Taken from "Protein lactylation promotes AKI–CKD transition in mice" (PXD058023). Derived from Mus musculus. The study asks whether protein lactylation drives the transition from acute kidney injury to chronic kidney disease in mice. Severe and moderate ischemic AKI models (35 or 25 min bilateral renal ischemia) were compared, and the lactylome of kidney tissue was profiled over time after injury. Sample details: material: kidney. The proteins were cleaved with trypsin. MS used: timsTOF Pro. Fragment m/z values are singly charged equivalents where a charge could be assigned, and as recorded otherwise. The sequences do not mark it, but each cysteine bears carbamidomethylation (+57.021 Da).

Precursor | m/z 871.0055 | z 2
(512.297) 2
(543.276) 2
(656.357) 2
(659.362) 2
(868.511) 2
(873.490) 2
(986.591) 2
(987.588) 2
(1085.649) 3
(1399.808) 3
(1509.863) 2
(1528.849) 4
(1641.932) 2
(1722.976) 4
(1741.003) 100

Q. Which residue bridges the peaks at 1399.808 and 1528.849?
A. The residue matching the gap of 129.041 is glutamate (E), residue mass 129.043.

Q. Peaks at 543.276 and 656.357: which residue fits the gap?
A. The spacing comes out at 113.081. That corresponds to leucine or isoleucine (L/I), residue mass 113.084.

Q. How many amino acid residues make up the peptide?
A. It has 14 residues.

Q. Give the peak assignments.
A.
y4 512.297
y5 +F 659.362
y6 +K[hydroxyisobutyryl] 873.490
y7 +L 986.591
y8 +V 1085.649
y11 +NSL 1399.808
y12 +E 1528.849
y13 +L 1641.932
b5 543.276
b6 +L 656.357
b8 +VL 868.511
parent 1741.003
y7 13C 987.588

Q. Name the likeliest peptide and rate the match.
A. VLENSLVLK[hydroxyisobutyryl]FHTVR
Conf.: 0.90

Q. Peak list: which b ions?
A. b5, b6 and b8.

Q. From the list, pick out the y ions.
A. y4, y5, y6, y7, y8, y11, y12 and y13.